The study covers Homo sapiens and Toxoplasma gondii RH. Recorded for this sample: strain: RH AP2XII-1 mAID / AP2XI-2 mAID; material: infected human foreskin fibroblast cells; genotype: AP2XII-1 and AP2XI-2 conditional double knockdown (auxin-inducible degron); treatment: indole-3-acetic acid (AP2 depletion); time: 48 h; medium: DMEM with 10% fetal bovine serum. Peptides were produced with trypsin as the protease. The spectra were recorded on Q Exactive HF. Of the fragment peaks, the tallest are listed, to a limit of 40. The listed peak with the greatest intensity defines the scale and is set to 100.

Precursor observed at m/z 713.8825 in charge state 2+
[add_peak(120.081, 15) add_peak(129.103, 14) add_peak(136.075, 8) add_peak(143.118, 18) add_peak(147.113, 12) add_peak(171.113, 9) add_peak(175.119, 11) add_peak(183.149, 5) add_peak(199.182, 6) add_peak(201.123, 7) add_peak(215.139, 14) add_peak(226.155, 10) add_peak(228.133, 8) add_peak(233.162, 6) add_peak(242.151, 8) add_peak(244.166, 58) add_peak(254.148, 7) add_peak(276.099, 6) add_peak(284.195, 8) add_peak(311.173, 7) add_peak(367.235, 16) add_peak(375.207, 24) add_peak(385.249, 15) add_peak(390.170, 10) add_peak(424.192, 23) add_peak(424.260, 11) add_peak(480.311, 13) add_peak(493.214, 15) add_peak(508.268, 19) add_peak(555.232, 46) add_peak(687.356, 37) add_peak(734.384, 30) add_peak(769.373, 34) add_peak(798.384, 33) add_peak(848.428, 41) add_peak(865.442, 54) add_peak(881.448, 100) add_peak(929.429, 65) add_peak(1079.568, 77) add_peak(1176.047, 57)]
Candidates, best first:
1. GILTLMM(ox)YLMPK | 95%
Mass error: +4.9 ppm; Bond coverage: 8 of 11; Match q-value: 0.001; Residues the ladder does not order: G1-I2, M7-L9
Fragment assignments: 147.113 [y1]; 244.166 [y2]; 375.207 [y3]; 798.384 [y6]; 929.429 [y7]; 171.113 [b2]; 284.195 [b3]; 385.249 [b4]; 129.103 [y1-H2O]; 226.155 [y2-H2O]; 1079.568 [y9-CH4SO]; 367.235 [b4-H2O]; 143.118 [a2]; 424.192 [int(M(ox)YL)]; 493.214 [int(TLMM(ox))]; 555.232 [int(LMM(ox)Y)]; 136.075 [immonium Y]